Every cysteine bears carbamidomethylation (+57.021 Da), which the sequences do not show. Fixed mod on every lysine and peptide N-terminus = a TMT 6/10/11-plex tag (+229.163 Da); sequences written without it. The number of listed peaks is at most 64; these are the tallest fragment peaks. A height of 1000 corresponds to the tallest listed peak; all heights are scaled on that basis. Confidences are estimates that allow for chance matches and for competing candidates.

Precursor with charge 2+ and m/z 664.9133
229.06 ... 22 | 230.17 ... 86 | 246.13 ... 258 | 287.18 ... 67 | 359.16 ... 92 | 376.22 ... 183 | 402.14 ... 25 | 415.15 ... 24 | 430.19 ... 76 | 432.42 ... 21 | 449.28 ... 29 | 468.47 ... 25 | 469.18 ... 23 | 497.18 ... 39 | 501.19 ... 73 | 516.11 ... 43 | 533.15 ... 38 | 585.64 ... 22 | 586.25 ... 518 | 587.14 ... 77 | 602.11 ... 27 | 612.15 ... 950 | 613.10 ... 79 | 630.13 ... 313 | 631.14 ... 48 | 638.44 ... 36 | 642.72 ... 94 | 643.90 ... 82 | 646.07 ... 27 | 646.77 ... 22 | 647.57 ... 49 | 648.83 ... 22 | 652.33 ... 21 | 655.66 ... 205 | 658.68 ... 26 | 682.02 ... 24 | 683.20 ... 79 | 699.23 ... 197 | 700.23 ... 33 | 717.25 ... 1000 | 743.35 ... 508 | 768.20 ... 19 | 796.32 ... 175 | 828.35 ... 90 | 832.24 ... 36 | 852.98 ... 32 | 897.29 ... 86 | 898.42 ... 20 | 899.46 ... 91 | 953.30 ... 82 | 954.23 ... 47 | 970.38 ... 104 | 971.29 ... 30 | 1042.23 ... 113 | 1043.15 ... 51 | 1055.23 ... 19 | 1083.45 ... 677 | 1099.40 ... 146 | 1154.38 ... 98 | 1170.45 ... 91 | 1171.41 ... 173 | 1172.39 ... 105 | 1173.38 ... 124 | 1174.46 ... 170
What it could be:
1. EAAELPIK | confident
Modified residues: only the fixed ones
Calculated mass: 1327.8117 Da
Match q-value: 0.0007
Protein: Zinc transporter ZIP10 (Slc39a10, Q6P5F6)
Position in protein: 158-165
Precursor neutral mass: 1327.812 Da
Labelled peaks:
| m/z | ion |
|---|---|
| 612.15 | b4-H2O |
| 586.25 | y3 |
| 743.35 | b5 |
| 630.13 | b4 |
| 655.66 | precursor-H2O(2+) |
| 699.23 | y4 |
| 376.22 | y1 |
| 970.38 | y7 |
| 359.16 | b1 |
| 899.46 | y6 |
| 828.35 | y5 |
| 953.30 | b7 |
| 613.10 | b4-H2O+i |
| 587.14 | y3+i |
| 430.19 | b2 |
| 501.19 | b3 |
| 631.14 | b4+i |
| 954.23 | b7+i |
| 700.23 | y4+i |
| 971.29 | y7+i |
| 402.14 | a2 |

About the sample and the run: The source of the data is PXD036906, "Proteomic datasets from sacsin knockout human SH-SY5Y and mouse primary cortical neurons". The sample is from Mus musculus. Proteins were subjected to digestion with trypsin. Fragmentation type: CID. Expect fragment mass errors of up to 0.5 m/z.